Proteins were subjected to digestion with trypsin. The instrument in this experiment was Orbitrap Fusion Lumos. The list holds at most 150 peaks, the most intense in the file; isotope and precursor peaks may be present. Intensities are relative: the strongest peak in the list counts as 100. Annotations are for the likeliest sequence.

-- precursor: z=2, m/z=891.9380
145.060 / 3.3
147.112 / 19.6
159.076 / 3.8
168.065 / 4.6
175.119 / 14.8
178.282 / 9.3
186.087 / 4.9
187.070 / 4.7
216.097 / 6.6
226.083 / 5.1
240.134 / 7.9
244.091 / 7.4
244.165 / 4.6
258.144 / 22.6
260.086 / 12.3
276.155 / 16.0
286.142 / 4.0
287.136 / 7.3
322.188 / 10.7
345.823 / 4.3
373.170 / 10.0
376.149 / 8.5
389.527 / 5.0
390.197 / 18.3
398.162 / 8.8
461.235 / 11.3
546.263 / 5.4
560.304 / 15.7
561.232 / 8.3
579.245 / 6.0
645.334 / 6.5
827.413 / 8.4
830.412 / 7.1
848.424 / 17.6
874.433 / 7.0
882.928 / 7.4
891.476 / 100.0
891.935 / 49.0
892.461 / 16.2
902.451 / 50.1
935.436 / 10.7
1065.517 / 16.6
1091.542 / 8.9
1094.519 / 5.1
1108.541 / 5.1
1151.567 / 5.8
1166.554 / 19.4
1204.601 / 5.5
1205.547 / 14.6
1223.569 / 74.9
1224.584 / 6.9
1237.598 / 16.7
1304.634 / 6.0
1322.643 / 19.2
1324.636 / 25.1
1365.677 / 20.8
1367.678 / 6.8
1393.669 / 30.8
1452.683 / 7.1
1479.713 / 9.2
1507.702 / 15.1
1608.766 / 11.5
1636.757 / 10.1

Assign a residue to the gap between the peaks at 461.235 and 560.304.
For a gap of 99.069, the match is valine (V), with residue mass 99.068.

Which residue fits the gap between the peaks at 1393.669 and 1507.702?
The gap comes to 114.033. The residue that fits is asparagine (N), residue mass 114.043.

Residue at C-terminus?
K = lysine.

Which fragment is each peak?
147.11 (y1); 276.16 (y2); 390.20 (y3); 461.24 (y4); 560.30 (y5); 935.44 (y8); 1091.54 (y9); 1367.68 (y11); 827.41 (y14++); 187.07 (b2); 579.25 (b5); 848.42 (b7); 1108.54 (b9); 1223.57 (b10); 1322.64 (b11); 1393.67 (b12); 1507.70 (b13); 1636.76 (b14); 258.14 (y2-H2O); 373.17 (y3-NH3); 398.16 (b4-H2O); 561.23 (b5-H2O); 830.41 (b7-H2O); 546.26 (b9-NH3++); 1205.55 (b10-H2O); 1304.63 (b11-H2O); 159.08 (a2); 1365.68 (a12); 1479.71 (a13); 1608.77 (a14); 882.93 (parent-H2O++); 891.94 (parent++); 186.09 (int. AN); 216.10 (int. NE-CO); 226.08 (int. NE-H2O); 244.09 (int. NE); 286.14 (int. DVA); 287.14 (int. GTQ); 376.15 (int. PYD)

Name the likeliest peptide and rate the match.
1) EGTQYLRPYDVANEK: very high

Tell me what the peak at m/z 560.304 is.
That's y5 at m/z 560.304, in other words the last 5 residues (VANEK), charge 1+.

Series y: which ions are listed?
y1, y2, y3, y4, y5, y8, y9, y11 and y14.

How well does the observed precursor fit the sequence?
Error in ppm: +1.7 (calculated m/z 891.9365).

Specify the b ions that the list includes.
b2, b5, b7, b9, b10, b11, b12, b13 and b14.